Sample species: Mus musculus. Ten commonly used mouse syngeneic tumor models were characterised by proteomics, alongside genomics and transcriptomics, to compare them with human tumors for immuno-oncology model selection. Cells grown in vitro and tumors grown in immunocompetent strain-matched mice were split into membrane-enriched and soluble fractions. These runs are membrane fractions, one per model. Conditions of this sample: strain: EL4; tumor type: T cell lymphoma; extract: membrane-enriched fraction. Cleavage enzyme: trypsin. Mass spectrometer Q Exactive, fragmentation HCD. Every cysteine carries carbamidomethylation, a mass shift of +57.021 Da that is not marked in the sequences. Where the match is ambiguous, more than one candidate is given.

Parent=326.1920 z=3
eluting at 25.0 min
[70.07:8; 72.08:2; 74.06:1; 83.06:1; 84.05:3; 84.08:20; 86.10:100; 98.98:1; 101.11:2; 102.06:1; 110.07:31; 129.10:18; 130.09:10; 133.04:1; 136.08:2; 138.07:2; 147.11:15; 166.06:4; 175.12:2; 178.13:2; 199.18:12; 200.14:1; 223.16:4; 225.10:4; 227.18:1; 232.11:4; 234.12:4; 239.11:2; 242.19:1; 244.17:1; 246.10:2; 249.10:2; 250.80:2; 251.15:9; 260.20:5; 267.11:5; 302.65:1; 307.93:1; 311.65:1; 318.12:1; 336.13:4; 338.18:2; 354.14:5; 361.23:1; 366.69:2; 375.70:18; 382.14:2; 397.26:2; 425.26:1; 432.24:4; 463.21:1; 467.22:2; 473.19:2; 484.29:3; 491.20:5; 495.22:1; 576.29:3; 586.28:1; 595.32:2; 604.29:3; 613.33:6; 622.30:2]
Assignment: LLHESHLK (very strong)
PTMs: none
Molecular formula: C44H73N13O12
Precursor mass error: +4.1 ppm
Explained intensity: 83%
Source protein: Anoctamin-6 (Ano6, Q6P9J9)
Position in protein: 878-885
Measured neutral mass: 975.554 Da
Peak annotations: y(1)^2+ = 74.06, imm. E-H2O = 84.05, imm. K-NH3 = 84.08, imm. L/I = 86.10, imm. K = 101.11, imm. E = 102.06, imm. H = 110.07, y(1)-H2O = 129.10, y(1)-NH3 = 130.09, y(1) = 147.11, a(2) = 199.18, LH-CO internal = 223.16, SH internal = 225.10, b(2) = 227.18, HE-CO internal = 239.11, y(2)-H2O = 242.19, HE-H2O internal = 249.10, y(6)^3+ = 250.80, LH internal = 251.15, y(2) = 260.20, HE internal = 267.11, HES-H2O internal = 336.13, SHL internal = 338.18, HES internal = 354.14, y(6)-H2O^2+ = 366.69, y(6)^2+ = 375.70, y(3) = 397.26, y(7)^2+ = 432.24, LHES internal = 467.22, y(4) = 484.29, HESH internal = 491.20, y(5)-H2O = 595.32, y(5) = 613.33